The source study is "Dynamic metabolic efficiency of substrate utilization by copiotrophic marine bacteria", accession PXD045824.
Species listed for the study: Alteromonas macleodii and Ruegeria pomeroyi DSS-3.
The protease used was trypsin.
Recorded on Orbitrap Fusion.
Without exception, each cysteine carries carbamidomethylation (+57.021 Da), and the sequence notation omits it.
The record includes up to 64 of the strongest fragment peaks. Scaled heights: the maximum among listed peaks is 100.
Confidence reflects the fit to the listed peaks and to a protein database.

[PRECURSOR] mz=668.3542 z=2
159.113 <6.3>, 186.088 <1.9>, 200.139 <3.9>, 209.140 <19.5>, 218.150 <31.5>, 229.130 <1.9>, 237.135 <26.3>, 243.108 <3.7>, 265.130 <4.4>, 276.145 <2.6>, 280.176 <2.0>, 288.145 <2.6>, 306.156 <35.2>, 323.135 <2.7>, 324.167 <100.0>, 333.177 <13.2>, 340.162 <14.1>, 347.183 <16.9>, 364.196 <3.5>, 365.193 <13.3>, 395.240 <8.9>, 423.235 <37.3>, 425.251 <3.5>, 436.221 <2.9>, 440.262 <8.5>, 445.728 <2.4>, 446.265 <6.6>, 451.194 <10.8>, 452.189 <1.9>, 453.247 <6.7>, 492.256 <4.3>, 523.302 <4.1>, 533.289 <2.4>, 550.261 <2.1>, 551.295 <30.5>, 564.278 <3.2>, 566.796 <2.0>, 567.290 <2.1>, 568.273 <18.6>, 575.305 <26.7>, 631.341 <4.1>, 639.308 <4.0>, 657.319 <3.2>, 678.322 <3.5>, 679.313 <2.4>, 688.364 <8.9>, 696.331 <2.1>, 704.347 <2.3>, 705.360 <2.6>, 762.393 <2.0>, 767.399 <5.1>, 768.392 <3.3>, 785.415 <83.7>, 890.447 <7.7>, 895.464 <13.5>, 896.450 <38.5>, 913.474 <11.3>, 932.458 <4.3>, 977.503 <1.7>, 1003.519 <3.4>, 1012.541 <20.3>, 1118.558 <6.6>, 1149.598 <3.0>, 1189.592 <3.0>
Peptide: SVHVQPGGQIDAK [99%]
PTMs: none | Formula: C57H94N18O19 | Precursor error: -0.3 ppm | Matched intensity: 85% | Backbone bonds with an ion: 11 of 12 | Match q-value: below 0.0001 | Species: Ruegeria pomeroyi
Assignments:
218.150 y2 +AK
333.177 y3 +D
446.265 y4 +I
631.341 y6 +GQ
688.364 y7 +G
785.415 y8 +P
913.474 y9 +Q
1012.541 y10 +V
1149.598 y11 +H
575.305 y11++
324.167 b3 +SVH
423.235 b4 +V
551.295 b5 +Q
762.393 b8 +PGG
890.447 b9 +Q
445.728 b9++
1118.558 b11 +ID
1189.592 b12 +A
200.139 y2-H2O
767.399 y8-H2O
768.392 y8-NH3
895.464 y9-H2O
896.450 y9-NH3
566.796 y11-NH3++
306.156 b3-H2O
159.113 a2
395.240 a4
523.302 a5
186.088 int GQ
209.140 int VH-CO
237.135 int VH
243.108 int GGQ
340.162 int QPGG
365.193 int HVQ
453.247 int PGGQI
568.273 int PGGQID